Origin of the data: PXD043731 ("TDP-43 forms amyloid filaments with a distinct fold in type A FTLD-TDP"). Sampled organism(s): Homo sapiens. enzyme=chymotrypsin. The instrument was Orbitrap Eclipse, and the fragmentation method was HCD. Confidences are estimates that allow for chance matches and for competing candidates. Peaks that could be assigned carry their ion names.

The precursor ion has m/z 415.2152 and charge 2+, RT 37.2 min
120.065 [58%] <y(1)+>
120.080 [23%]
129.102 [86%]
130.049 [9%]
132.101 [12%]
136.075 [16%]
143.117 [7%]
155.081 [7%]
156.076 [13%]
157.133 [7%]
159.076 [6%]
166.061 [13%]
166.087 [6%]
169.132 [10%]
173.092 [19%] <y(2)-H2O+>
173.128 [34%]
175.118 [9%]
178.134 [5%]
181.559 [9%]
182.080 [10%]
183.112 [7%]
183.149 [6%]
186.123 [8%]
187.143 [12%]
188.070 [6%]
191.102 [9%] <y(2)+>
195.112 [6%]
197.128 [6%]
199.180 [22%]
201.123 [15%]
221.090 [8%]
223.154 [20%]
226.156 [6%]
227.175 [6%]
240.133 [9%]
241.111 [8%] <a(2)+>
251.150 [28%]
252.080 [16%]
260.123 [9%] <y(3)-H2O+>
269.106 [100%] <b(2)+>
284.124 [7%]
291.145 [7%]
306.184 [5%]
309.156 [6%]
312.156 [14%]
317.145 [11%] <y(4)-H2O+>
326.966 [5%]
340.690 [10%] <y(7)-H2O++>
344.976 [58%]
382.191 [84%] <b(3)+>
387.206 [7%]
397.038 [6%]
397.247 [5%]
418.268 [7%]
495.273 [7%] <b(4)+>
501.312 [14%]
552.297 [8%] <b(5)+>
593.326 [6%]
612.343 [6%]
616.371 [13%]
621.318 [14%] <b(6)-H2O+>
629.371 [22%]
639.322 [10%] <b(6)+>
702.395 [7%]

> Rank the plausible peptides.
MHLIGSAT
Match probability: 0.99

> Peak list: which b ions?
b2, b3, b4, b5 and b6.

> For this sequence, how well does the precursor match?
The calculated value is m/z 415.2155, and the resulting error is -0.6 ppm.

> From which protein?
ATP synthase F(0) complex subunit a (MT-ATP6, P00846), residues 171 to 178.

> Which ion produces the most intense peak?
The ion b(2)+ accounts for m/z 269.106: the first 2 residues (MH), charge 1+.